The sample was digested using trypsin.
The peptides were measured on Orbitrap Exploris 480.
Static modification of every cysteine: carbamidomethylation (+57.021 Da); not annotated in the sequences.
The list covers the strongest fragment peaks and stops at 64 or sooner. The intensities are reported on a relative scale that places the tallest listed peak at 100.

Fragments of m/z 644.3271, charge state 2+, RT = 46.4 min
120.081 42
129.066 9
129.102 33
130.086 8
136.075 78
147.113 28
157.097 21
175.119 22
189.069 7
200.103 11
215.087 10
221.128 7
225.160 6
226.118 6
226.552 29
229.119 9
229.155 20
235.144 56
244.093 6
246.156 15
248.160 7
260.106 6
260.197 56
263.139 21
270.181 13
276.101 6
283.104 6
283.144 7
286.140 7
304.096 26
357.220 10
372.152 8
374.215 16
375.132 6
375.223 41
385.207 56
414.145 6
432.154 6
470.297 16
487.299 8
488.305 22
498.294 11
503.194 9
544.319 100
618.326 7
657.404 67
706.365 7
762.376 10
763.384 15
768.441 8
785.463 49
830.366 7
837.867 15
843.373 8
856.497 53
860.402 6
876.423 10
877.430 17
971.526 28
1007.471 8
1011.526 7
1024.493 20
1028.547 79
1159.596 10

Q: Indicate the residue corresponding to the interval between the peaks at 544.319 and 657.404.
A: It works out to 113.085, which fits leucine or isoleucine (L/I) (residue mass 113.084).

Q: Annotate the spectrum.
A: 175.119 [y1]; 246.156 [y2]; 374.215 [y3]; 487.299 [y4]; 544.319 [y5]; 657.404 [y6]; 785.463 [y7]; 856.497 [y8]; 971.526 [y9]; 1028.547 [y10]; 1159.596 [y11]; 129.066 [b2]; 260.106 [b3]; 432.154 [b5]; 503.194 [b6]; 768.441 [y7-NH3]; 1011.526 [y10-NH3]; 414.145 [b5-H2O]; 1024.493 [b11-H2O]; 244.093 [int GDA]; 304.096 [int MGD]; 372.152 [int GDAQ]; 375.132 [int AMGD]

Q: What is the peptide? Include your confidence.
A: GAMGDAQIGLQAR
Confidence in the match: almost certain

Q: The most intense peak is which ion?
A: Ion: y5. m/z: 544.319. Corresponds to the last 5 residues (GLQAR), charge 1+.